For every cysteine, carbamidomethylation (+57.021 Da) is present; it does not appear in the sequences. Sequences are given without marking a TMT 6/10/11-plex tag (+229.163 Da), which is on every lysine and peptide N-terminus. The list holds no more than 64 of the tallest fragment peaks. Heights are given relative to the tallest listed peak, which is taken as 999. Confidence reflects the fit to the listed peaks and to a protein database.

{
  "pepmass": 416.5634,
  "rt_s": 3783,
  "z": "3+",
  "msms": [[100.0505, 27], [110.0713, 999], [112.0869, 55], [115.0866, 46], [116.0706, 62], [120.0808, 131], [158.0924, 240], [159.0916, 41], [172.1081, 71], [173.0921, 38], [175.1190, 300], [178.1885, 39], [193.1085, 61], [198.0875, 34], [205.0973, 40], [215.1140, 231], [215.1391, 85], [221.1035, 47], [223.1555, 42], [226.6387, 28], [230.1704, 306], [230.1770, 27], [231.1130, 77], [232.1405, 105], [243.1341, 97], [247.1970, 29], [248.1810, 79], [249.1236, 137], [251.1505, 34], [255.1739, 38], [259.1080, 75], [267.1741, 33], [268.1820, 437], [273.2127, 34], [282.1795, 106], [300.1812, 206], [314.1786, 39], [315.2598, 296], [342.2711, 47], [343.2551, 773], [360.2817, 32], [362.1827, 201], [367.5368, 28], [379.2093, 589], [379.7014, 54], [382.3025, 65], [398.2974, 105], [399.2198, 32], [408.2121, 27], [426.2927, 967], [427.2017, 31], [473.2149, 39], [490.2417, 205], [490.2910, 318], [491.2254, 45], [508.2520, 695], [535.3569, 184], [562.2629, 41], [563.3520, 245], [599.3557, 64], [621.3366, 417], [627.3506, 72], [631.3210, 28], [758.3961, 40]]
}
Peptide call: LM(+15.99)HLEFGR - high, 99%
Modifications: oxidation on M2 | Calculated monoisotopic mass: 1246.6695 Da | Mass error: -0.9 ppm | Matched intensity: 76% | Bond coverage: 7 of 7 | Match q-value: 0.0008 | From protein: Collagen alpha-3(VI) chain (COL6A3, P12111) | Position in protein: 1991-1998 | Protein's organism: Homo sapiens | Precursor neutral mass: 1246.668 Da | Stretches of unproven order: none
Peak annotations: 175.12 [y1] | 232.14 [y2] | 379.21 [y3] | 508.25 [y4] | 621.34 [y5] | 758.40 [y6] | 379.70 [y6++] | 343.26 [b1] | 490.29 [b2] | 627.35 [b3] | 314.18 [b3++] | 158.09 [y1-NH3] | 215.11 [y2-NH3] | 362.18 [y3-NH3] | 490.24 [y4-H2O] | 491.23 [y4-NH3] | 426.29 [b2-CH4SO] | 563.35 [b3-CH4SO] | 315.26 [a1] | 599.36 [a3] | 205.10 [internal FG] | 215.14 [internal LE-CO] | 223.16 [internal HL-CO] | 243.13 [internal LE] | 251.15 [internal HL] | 110.07 [immonium H] | 112.09 [immonium R-NH3] | 120.08 [immonium F] | 230.17 [whole tag]

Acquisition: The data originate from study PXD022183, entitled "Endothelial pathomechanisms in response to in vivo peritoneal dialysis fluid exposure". The analysed material came from Homo sapiens. Digestion was done with trypsin. Note that the data were acquired on Q Exactive with HCD fragmentation.